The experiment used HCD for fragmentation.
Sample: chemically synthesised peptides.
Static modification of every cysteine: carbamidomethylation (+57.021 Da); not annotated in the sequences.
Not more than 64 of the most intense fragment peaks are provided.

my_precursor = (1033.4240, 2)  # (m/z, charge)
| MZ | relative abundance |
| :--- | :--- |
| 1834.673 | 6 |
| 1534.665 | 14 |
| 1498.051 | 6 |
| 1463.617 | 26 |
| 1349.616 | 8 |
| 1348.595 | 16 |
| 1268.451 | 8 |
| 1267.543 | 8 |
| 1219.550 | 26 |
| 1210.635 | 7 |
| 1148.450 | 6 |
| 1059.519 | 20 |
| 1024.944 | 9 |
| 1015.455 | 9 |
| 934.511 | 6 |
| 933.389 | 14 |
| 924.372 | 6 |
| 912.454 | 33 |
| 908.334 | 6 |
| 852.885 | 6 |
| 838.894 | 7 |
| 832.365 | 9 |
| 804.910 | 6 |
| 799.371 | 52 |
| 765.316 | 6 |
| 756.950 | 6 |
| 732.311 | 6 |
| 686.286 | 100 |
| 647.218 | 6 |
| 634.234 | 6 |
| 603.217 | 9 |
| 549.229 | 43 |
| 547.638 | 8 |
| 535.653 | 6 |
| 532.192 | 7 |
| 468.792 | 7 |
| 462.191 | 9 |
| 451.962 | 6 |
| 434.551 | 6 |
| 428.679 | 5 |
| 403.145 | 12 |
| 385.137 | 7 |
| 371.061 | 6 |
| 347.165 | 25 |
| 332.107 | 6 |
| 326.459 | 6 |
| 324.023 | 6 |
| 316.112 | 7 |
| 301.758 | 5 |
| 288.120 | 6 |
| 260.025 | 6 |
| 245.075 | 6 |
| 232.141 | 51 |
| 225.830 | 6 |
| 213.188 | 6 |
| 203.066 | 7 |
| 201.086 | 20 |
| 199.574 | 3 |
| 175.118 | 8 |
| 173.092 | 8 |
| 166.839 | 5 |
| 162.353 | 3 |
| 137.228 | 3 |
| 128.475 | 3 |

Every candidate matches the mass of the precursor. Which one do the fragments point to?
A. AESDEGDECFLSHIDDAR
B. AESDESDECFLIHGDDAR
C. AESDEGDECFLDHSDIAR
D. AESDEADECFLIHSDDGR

Candidate D. A count of matched b and y ions gives 8 for A, 8 for B, 8 for C and 22 for D.

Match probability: 99%
Fragment annotation: 173.092 (a2), 175.118 (y1), 201.086 (b2), 203.066 (internal SD), 232.141 (y2), 245.075 (internal DE), 288.120 (b3), 316.112 (internal DEA), 332.107 (internal ESD), 347.165 (y3), 385.137 (b4-H2O), 403.145 (b4), 462.191 (y4), 532.192 (b5), 549.229 (y5), 603.217 (b6), 686.286 (y6), 732.311 (y12++), 799.371 (y7), 832.365 (y14++), 912.454 (y8), 924.372 (y16-H2O++), 933.389 (y16++), 1059.519 (y9), 1219.550 (y10), 1348.595 (y11), 1463.617 (y12), 1534.665 (y13), 1834.673 (b16)